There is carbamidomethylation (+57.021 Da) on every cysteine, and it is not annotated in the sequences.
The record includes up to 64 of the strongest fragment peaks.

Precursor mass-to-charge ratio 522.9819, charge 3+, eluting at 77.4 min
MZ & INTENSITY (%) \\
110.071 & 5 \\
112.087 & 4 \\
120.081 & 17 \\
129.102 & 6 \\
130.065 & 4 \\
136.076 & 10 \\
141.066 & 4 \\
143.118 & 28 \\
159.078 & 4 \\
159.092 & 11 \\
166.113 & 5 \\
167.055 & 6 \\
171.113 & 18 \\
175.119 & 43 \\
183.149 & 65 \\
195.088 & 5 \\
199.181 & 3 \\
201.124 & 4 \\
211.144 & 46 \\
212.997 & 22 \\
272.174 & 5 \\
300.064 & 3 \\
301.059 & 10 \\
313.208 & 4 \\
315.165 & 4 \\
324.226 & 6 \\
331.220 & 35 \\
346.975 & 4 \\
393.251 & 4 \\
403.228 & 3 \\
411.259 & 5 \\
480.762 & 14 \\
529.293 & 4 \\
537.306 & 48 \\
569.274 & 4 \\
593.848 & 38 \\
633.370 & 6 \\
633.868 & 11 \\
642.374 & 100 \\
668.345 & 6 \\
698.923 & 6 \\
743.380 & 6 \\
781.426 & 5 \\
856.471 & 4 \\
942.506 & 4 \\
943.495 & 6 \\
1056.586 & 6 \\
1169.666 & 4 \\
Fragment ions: 175.119 = y1 | 331.220 = y2 | 166.113 = y2++ | 480.762 = y8++ | 537.306 = y9++ | 593.848 = y10++ | 642.374 = y11++ | 698.923 = y12++ | 171.113 = b2 | 313.208 = y2-H2O | 743.380 = y6-NH3 | 942.506 = y8-H2O | 943.495 = y8-NH3 | 1056.586 = y9-NH3 | 1169.666 = y10-NH3 | 633.370 = y11-H2O++ | 143.118 = a2 | 183.149 = int(IP-CO) | 201.124 = int(LS) | 211.144 = int(IP) | 315.165 = int(SLN) | 324.226 = int(LIP) | 411.259 = int(PLLS) | 112.087 = Imm-R-NH3
Putative peptide: GLIPLLSLNISDRR [confident]
Modifications: none | Formula: C69H123N21O20 | Bond coverage: 7 of 13 | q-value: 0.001 | Observed mass: 1565.924 Da

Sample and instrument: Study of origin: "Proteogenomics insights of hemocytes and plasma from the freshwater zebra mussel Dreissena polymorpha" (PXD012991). This sample is of Dreissena polymorpha origin. Protein digestion was performed with trypsin. MS used: Q Exactive.